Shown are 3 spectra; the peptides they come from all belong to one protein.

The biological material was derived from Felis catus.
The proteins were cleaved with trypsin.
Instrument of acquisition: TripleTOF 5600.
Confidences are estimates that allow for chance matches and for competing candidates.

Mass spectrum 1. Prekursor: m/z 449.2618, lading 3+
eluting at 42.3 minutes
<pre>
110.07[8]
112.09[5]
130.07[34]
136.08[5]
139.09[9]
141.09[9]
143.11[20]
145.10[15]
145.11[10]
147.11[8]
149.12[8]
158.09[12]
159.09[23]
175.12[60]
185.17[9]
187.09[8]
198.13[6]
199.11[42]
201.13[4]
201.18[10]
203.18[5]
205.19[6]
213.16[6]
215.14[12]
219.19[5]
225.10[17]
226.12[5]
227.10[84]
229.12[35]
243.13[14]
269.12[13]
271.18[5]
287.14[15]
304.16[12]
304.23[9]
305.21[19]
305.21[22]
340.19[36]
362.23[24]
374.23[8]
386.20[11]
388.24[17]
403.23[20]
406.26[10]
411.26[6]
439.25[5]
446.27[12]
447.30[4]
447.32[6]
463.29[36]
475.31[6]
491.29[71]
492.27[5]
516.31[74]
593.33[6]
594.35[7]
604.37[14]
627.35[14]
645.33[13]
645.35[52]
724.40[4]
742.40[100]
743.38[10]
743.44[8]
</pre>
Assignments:
175.12  y1
304.16  y2
403.23  y3
516.31  y4
645.35  y5
742.40  y6
491.29  b1
604.37  b2
158.09  y1-17
287.14  y2-17
386.20  y3-17
627.35  y5-18
724.40  y6-18
463.29  a1
185.17  int. LV-28
199.11  int. PE-28
213.16  int. LV
215.14  int. EL-28
227.10  int. PE
229.12  int. VE
243.13  int. EL
340.19  int. LPE
439.25  int. PELV
159.09  W immonium
305.21  intact tag
Possible sequences:
* (+304.21)-WLPELVER, 99%

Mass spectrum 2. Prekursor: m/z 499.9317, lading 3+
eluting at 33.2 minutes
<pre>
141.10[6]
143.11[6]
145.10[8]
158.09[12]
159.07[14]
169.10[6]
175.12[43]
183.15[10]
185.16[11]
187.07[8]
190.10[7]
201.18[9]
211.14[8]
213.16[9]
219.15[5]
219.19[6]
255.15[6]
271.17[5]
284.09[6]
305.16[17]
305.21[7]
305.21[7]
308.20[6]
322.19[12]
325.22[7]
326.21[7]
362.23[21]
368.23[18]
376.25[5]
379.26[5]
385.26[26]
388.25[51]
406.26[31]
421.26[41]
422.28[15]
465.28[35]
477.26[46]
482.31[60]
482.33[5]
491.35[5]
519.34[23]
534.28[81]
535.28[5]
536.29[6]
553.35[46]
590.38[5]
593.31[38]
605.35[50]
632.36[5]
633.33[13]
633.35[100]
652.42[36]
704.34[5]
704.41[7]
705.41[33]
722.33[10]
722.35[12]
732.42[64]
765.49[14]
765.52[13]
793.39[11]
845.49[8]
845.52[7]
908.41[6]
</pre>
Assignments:
175.12  y1
322.19  y2
421.26  y3
536.29  y4
593.31  y5
722.35  y6
793.39  y7
908.41  y8
406.26  b1
519.34  b2
590.38  b3
705.41  b4
158.09  y1-17
305.16  y2-17
704.34  y6-18
491.35  a2
Possible sequences:
* (+304.21)-TLADAEGDVFR, 99%

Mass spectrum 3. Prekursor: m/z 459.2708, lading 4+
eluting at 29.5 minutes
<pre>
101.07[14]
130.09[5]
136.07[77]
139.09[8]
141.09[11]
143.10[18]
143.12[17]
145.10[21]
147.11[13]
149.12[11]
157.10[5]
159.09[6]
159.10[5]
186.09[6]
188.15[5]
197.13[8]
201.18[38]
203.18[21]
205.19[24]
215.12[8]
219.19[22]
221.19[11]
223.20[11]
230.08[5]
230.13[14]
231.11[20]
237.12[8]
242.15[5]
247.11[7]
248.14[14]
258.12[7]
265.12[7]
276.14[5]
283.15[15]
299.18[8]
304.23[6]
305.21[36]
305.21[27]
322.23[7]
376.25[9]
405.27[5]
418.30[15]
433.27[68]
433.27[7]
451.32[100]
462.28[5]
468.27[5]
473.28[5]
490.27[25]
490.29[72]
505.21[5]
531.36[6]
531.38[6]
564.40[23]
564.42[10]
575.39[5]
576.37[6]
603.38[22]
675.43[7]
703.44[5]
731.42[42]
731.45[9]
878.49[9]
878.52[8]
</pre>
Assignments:
451.32  y1
564.40  y2
433.27  b1
490.29  b2
603.38  b3
731.42  b4
878.49  b5
675.43  y3-17
405.27  a1
575.39  a3
703.44  a4
101.07  Q immonium
136.07  Y immonium
305.21  intact tag
Possible sequences:
* (+304.21)-QGIQFYTQLK(+304.21), 99%

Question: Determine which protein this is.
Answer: methylmalonate-semialdehyde dehydrogenase (CoA acylating) (ALDH6A1, A0ABI8AAA9).

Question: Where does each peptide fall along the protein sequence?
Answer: TLADAEGDVFR (165-175), WLPELVER (367-374), QGIQFYTQLK (536-545).

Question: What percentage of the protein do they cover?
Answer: 29 out of 570 residues (5%).